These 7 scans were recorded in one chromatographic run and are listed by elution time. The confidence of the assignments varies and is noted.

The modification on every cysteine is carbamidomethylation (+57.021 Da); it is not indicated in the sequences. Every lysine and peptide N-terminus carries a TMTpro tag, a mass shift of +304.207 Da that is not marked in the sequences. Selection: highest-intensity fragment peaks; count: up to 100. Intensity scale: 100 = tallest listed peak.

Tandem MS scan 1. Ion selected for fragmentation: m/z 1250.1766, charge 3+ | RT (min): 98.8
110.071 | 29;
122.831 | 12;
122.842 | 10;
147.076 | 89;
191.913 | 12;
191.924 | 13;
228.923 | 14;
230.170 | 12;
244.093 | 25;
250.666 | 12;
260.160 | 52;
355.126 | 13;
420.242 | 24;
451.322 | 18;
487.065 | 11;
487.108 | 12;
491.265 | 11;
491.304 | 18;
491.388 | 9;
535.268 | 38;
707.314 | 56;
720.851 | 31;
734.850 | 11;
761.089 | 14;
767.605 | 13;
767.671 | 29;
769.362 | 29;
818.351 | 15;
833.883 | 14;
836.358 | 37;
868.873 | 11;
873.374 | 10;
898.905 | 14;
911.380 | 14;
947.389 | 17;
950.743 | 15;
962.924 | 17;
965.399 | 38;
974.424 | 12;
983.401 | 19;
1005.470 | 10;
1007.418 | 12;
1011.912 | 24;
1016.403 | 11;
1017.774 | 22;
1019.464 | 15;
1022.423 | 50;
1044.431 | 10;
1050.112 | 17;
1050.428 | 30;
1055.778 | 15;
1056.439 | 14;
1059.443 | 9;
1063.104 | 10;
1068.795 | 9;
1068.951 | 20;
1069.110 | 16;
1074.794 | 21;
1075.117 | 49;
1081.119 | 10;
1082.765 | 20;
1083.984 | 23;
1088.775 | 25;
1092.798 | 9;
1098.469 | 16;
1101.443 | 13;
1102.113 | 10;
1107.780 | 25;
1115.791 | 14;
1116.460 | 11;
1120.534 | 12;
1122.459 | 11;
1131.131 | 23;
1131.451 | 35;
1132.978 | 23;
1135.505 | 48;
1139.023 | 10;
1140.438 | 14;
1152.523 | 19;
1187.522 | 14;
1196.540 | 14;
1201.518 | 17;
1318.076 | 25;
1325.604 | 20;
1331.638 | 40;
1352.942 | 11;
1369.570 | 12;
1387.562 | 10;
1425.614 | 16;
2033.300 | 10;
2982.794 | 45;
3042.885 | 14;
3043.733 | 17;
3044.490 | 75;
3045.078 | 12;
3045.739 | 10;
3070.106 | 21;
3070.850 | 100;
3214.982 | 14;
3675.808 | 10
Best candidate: DDGDEEGLLT(+79.97)HS(+79.97)EEELEHSQDTDAEDGALQ (confidence 98%)
Cleavages seen: 10 of 29 | Source protein: RNA-binding protein Raly (Raly, Q64012) | Neutral mass: 3747.508 Da | Order taken from the database: G3-D4, L9-T22, D23-A28
Fragment ions: 147.08 is y1 | 260.16 is y2 | 818.35 is y8 | 420.24 is b1 | 535.27 is b2 | 707.31 is b4 | 836.36 is b5 | 965.40 is b6 | 1022.42 is b7 | 1135.51 is b8 | 947.39 is b6-H2O | 1331.64 is b10-H3PO4 | 734.85 is b11-H3PO4++ | 1011.91 is b15-H3PO4++ | 1132.98 is b17-H3PO4++ | 244.09 is internal DGA | 110.07 is imm H

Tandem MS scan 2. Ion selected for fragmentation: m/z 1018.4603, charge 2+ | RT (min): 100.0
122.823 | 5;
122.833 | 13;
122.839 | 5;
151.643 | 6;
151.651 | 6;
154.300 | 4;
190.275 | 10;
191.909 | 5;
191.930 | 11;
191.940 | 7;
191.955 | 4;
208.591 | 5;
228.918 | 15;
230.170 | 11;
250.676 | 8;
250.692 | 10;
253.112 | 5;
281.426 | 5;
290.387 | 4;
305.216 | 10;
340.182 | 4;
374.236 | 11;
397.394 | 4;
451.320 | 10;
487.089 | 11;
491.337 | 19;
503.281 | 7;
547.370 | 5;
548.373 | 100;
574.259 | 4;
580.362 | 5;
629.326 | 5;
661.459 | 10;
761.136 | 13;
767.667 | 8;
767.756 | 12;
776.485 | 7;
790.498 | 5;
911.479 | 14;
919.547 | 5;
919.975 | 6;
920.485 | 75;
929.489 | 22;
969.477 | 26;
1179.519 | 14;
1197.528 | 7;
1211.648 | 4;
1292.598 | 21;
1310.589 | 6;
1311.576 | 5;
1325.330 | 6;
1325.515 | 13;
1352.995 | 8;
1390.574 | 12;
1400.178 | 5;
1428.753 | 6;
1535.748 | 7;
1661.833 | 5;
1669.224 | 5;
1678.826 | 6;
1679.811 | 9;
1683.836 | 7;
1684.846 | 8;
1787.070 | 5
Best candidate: S(+79.97)EGS(+79.97)EYEELPK (confidence 65%); alternatively S(+79.97)EGS(+79.97)EYEEIPK (confidence 35%)
Neutral mass: 2034.906 Da
Fragment ions (top candidate): 451.32 is y1 | 548.37 is y2 | 661.46 is y3 | 790.50 is y4 | 919.55 is y5 | 1211.65 is y7 | 503.28 is b2-H3PO4 | 1390.57 is b9-H3PO4 | 969.48 is precursor-H3PO4++ | 305.22 is whole tag

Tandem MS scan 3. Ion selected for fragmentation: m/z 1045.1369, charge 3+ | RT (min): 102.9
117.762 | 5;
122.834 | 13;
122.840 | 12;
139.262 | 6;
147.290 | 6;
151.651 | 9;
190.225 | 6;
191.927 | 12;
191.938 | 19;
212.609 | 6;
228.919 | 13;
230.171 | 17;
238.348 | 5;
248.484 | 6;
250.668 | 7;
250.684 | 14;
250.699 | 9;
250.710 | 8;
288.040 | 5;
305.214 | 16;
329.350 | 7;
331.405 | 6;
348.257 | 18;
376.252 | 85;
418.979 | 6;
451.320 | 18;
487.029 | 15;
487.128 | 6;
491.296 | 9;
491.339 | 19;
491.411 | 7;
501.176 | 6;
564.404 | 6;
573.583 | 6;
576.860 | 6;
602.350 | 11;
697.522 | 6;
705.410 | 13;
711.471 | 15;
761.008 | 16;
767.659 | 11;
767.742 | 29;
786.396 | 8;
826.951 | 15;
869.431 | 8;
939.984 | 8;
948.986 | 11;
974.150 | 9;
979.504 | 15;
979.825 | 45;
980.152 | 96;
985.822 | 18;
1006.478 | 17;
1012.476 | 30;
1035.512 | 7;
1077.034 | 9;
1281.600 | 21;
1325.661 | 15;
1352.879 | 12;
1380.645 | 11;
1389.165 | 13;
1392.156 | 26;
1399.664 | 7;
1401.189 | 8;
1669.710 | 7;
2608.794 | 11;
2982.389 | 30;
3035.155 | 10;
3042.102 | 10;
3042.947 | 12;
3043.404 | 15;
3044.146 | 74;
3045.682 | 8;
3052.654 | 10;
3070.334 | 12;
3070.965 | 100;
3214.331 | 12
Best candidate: APES(+79.97)DT(+79.97)GDEDQDQERDAVFLK (confidence 99%)
Cleavages seen: 9 of 20 | Source protein: Erythrocyte membrane protein band 4.1 like 1 (Epb41l1, E9PV14) | Neutral mass: 3132.389 Da | Order taken from the database: P2-E3, S4-D8, E9-D10, Q11-D12, Q13-E14, R15-V18
Fragment ions: 451.32 is y1 | 564.40 is y2 | 711.47 is y3 | 576.86 is y7++ | 705.41 is y9++ | 826.95 is y11++ | 948.99 is y13++ | 376.25 is b1 | 602.35 is b3 | 939.98 is y13-H2O++ | 786.40 is b5-H3PO4 | 348.26 is a1 | 1012.48 is precursor-H3PO4+++ | 305.21 is whole tag

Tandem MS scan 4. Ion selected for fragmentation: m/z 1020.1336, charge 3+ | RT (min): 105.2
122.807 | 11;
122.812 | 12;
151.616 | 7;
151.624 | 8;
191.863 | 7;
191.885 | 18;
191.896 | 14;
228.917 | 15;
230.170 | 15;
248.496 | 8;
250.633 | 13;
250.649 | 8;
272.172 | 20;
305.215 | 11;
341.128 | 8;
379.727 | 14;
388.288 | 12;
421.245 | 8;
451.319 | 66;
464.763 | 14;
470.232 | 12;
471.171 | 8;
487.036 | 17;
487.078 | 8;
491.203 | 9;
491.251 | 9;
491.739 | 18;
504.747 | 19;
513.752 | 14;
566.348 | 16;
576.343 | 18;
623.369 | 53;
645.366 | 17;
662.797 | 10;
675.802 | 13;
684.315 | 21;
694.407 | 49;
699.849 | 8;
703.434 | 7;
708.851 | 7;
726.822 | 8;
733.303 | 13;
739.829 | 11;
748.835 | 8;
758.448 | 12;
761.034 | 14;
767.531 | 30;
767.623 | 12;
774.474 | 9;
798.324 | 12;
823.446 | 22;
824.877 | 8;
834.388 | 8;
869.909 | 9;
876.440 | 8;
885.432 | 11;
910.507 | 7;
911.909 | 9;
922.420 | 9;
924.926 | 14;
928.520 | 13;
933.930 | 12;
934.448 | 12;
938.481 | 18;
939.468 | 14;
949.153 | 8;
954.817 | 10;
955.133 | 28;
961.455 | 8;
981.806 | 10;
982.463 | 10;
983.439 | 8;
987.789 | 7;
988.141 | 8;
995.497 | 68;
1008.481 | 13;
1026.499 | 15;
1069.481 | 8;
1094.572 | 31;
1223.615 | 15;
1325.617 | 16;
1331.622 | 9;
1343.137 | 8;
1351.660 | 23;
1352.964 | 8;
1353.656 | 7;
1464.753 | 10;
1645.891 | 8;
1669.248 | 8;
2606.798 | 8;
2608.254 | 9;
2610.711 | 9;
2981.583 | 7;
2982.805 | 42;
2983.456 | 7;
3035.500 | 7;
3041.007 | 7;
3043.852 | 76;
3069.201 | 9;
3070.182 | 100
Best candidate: RDS(+79.97)LT(+79.97)SPEDELGAEVGDEAGDK (confidence 70%); alternatively RDS(+79.97)LTS(+79.97)PEDELGAEVGDEAGDK (confidence 30%)
Source protein: Protein FAM171A2 (Fam171a2, A2A699) | Neutral mass: 3057.379 Da
Fragment ions (top candidate): 451.32 is y1 | 566.35 is y2 | 623.37 is y3 | 694.41 is y4 | 823.45 is y5 | 938.48 is y6 | 995.50 is y7 | 1094.57 is y8 | 1223.62 is y9 | 1351.66 is y11 | 1464.75 is y12 | 576.34 is b2 | 733.30 is b9++ | 645.37 is b3-H3PO4 | 758.45 is b4-H3PO4 | 379.73 is b4-H3PO4++ | 939.47 is b5-H3PO4 | 470.23 is b5-H3PO4++ | 1026.50 is b6-H3PO4 | 513.75 is b6-H3PO4++ | 684.32 is b9-H3PO4++ | 748.84 is b10-H3PO4++ | 933.93 is b14-H3PO4++ | 1069.48 is b17-H3PO4++ | 471.17 is internal PEDE | 305.22 is whole tag

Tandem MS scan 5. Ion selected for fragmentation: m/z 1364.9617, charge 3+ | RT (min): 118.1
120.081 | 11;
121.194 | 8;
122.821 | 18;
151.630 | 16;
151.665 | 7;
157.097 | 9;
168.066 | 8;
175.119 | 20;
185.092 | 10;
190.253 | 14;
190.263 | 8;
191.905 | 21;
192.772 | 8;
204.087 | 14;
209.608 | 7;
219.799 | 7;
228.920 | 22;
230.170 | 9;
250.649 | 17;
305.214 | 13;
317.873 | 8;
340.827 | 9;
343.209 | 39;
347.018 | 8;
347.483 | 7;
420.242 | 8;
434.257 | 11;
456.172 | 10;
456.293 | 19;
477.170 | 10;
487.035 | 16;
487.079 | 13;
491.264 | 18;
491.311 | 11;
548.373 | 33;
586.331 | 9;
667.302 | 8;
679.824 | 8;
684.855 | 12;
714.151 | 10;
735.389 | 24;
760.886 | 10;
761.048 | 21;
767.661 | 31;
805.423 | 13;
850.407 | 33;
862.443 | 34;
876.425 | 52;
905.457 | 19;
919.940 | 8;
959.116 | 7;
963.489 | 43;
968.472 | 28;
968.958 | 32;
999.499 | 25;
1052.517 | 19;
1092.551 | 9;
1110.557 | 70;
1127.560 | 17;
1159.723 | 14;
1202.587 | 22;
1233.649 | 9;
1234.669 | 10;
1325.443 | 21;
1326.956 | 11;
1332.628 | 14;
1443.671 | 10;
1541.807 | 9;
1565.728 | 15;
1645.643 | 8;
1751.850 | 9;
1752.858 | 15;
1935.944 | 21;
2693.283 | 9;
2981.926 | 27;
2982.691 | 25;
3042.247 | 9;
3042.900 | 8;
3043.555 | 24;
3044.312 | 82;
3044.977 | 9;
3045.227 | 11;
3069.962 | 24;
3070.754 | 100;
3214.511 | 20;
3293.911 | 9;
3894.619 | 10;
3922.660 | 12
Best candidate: DSLDDLFPNEDEQS(+79.97)PAPSPGGGDVAAQHGGYEIPAR (confidence 99%)
Cleavages seen: 18 of 35 | Source protein: Kinesin light chain 2 (Klc2, O88448) | Neutral mass: 4091.863 Da | Order taken from the database: S2-D4, P8-D11, E12-S14, P15-A16, P19-D23, V24-A26, G30-E32, P34-A35
Fragment ions: 175.12 is y1 | 343.21 is y3 | 456.29 is y4 | 805.42 is y7 | 862.44 is y8 | 999.50 is y9 | 1127.56 is y10 | 684.86 is y13++ | 1751.85 is y18 | 876.43 is y18++ | 919.94 is y19++ | 1935.94 is y20 | 968.47 is y20++ | 1052.52 is y22++ | 420.24 is b1 | 735.39 is b4 | 850.41 is b5 | 963.49 is b6 | 1110.56 is b7 | 1565.73 is b11 | 1092.55 is b7-H2O | 456.17 is internal PNED | 120.08 is imm F | 305.21 is whole tag | 1752.86 is y18 isotope

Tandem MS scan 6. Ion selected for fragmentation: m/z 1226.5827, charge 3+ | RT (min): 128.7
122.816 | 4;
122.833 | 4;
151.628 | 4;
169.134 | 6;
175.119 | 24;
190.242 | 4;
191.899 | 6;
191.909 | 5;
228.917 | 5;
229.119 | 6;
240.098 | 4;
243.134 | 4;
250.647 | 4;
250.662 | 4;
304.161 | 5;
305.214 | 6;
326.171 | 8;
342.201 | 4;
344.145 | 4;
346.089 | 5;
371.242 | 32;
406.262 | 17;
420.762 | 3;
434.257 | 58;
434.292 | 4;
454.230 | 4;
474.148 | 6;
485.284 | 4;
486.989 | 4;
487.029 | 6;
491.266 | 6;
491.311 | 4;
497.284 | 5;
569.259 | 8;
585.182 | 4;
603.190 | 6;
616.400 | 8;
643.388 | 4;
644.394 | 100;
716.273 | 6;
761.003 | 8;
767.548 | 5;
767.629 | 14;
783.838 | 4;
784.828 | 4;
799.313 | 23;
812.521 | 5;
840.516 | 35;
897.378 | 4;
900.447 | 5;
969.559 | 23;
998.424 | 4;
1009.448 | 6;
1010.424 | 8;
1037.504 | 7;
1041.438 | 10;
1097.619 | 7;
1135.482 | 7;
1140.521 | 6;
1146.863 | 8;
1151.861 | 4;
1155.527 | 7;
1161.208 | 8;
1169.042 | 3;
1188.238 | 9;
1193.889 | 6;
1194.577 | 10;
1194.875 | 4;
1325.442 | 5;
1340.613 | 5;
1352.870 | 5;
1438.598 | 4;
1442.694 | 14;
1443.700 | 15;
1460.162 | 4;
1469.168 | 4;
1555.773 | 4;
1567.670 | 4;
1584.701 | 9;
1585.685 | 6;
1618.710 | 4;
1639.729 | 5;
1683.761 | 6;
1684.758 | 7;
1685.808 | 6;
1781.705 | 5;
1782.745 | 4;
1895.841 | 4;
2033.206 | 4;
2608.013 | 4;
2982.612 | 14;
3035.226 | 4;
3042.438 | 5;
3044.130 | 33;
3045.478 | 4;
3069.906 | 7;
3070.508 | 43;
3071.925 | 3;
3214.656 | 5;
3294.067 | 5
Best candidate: EPLPVEQDDDIEVIVDETSDHTEETS(+79.97)PVR (confidence 75%); alternatively EPLPVEQDDDIEVIVDETSDHTEET(+79.97)SPVR (confidence 10%)
Source protein: Autophagy-related protein 16-1 (Atg16l1, Q8C0J2) | Neutral mass: 3676.726 Da
Fragment ions (top candidate): 175.12 is y1 | 371.24 is y3 | 897.38 is y7 | 998.42 is y8 | 1135.48 is y9 | 1438.60 is y12 | 1781.71 is y15 | 434.26 is b1 | 644.39 is b3 | 840.52 is b5 | 969.56 is b6 | 1097.62 is b7 | 1442.69 is b10 | 1555.77 is b11 | 900.45 is y8-H3PO4 | 1037.50 is y9-H3PO4 | 1340.61 is y12-H3PO4 | 1584.70 is y14-H3PO4 | 1683.76 is y15-H3PO4 | 406.26 is a1 | 616.40 is a3 | 812.52 is a5 | 229.12 is internal VE | 243.13 is internal IE | 326.17 is internal PVE | 342.20 is internal IEV | 344.15 is internal DDI | 346.09 is internal DDD | 454.23 is internal PVEQ | 474.15 is internal QDDD | 569.26 is internal PVEQD | 305.21 is whole tag | 1443.70 is b10 isotope | 1684.76 is y15-H3PO4 isotope

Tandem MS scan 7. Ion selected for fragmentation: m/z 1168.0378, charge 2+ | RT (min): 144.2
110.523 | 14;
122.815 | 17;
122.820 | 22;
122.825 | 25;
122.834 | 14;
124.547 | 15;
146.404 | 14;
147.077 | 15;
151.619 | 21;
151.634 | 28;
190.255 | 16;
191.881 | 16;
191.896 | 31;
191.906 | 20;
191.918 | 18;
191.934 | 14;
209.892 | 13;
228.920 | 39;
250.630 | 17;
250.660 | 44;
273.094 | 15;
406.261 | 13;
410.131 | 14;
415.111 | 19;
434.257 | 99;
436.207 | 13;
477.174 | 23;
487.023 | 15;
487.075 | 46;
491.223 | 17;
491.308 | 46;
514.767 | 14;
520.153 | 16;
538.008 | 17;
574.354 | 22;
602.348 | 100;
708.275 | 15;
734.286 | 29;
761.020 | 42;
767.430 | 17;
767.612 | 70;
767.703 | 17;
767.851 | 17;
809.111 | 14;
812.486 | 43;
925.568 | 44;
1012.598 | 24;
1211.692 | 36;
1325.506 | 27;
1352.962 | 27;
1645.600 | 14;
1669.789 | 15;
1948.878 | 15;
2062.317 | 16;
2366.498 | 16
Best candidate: EPAPLLSAQYETLS(+79.97)DSDD (confidence 50%); alternatively EPAPLLSAQYET(+79.97)LSDSDD (confidence 20%); alternatively EPAPLLSAQYETLSDS(+79.97)DD (confidence 20%)
Source protein: Nuclear receptor corepressor 1 (Ncor1, Q60974) | Neutral mass: 2334.061 Da
Fragment ions (top candidate): 434.26 is b1 | 602.35 is b3 | 812.49 is b5 | 925.57 is b6 | 1012.60 is b7 | 1211.69 is b9 | 520.15 is y5-H3PO4 | 734.29 is y7-H3PO4 | 406.26 is a1 | 574.35 is a3

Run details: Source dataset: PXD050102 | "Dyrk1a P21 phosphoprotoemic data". Biological source: Mus musculus. The study characterises knock-in mice carrying a human autism-linked Dyrk1a frameshift mutation (I48K) and tests whether early chronic lithium treatment rescues their phenotypes. Whole-brain phospho-proteomes were compared between wild-type and mutant mice, vehicle- or lithium-treated, at postnatal day 21. Only two fraction runs are deposited, so each run likely holds several conditions. Recorded for this sample: material: whole brain; time: postnatal day 21; extract: phosphopeptide immunoaffinity enrichment. Digestion: trypsin. The spectra come from Orbitrap Fusion, and fragmentation was by HCD.